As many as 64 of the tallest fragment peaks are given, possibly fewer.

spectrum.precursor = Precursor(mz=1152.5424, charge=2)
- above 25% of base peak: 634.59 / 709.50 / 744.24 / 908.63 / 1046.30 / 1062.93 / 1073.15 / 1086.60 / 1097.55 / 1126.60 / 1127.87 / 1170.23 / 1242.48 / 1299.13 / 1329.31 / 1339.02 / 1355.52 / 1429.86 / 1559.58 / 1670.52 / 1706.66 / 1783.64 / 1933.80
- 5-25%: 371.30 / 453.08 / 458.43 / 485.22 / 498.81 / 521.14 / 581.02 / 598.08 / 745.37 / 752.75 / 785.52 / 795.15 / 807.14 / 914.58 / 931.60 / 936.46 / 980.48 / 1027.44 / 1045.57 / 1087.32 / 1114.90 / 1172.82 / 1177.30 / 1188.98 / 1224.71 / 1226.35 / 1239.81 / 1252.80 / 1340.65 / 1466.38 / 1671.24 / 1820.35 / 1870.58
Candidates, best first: {"IGAENIFGFLDYSDQISGSDR": "near certain, 99%"}
PTMs: none; Monoisotopic mass: 2303.0706 Da; Precursor error: -0.2 ppm; Bonds covered: 11 of 20; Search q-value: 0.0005; Protein match: Carbon monoxide dehydrogenase (CPZ25_018710, A0A4P9CC58); Protein positions: 210-230; Protein's organism: Eubacterium maltosivorans; Measured neutral mass: 2303.070 Da
What each peak is: 371.30 [b4] | 485.22 [b5] | 521.14 [y5] | 581.02 [b6-NH3] | 598.08 [b6] | 634.59 [y6] | 744.24 [y7-H2O] | 785.52 [b8-NH3] | 1045.57 [b10-NH3] | 1177.30 [b11] | 1242.48 [y11] | 1340.65 [b12] | 1355.52 [y12] | 1559.58 [y14] | 1670.52 [b15] | 1706.66 [y15] | 1783.64 [b16] | 1870.58 [b17] | 1933.80 [y17]

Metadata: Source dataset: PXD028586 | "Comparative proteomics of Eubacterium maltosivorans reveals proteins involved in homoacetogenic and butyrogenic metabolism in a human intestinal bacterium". The specimen is from Eubacterium maltosivorans. Conditions of this sample: material: cells; time: late exponential phase. The digest was prepared with trypsin. The mass spectrometer used was LTQ Orbitrap, with CID as the fragmentation method. Expect fragment mass errors of up to 0.5 m/z.